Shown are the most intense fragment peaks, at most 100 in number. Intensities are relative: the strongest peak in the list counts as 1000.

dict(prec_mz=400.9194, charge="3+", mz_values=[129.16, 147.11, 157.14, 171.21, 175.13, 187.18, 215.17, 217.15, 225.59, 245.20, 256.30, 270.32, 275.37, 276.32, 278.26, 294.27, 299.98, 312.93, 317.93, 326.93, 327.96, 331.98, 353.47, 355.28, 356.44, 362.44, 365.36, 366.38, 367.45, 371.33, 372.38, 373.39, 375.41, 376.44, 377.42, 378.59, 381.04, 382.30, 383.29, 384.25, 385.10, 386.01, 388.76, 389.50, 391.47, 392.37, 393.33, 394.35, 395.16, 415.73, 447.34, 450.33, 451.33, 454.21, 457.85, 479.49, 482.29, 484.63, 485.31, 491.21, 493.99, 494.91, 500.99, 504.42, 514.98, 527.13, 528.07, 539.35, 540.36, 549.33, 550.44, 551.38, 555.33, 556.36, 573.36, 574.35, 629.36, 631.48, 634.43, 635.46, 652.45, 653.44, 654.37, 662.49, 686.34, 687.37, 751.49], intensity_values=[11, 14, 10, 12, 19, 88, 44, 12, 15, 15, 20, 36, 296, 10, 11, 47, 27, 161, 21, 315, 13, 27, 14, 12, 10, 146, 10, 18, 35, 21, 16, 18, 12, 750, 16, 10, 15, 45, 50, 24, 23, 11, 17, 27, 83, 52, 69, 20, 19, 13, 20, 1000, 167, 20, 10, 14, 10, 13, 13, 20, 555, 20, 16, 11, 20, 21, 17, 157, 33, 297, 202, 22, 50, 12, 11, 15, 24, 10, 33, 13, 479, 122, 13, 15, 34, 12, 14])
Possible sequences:
1. TLRPALVGVFK, probability 0.99
Mods: none
Formula: C57H97N15O13
Monoisotopic mass: 1199.7390 Da
Mass error: -2.2 ppm
Bonds covered: 7 of 10
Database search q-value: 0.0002
Precursor neutral mass: 1199.736 Da
Peak identities:
y2 +FK 294.27
y3 +V 393.33
y4 +G 450.33
y5 +V 549.33
y5^2 275.37
y6^2 +L 331.98
y9^2 +RPA 493.99
b2 +TL 215.17
b3 +R 371.33
b5 +PA 539.35
b5^2 270.32
b6 +L 652.45
b6^2 326.93
b7^2 +V 376.44
b6-H2O 634.43
a2 187.18
y3 13C 394.35
b5 13C 540.36
b6-H2O 13C 635.46
b6 13C 653.44

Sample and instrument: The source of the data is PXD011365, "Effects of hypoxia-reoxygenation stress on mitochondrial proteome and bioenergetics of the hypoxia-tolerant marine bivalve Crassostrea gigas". The sample was taken from Magallana gigas. Digestion was done with trypsin. Low-resolution MS/MS; allow 0.5 m/z on fragment masses.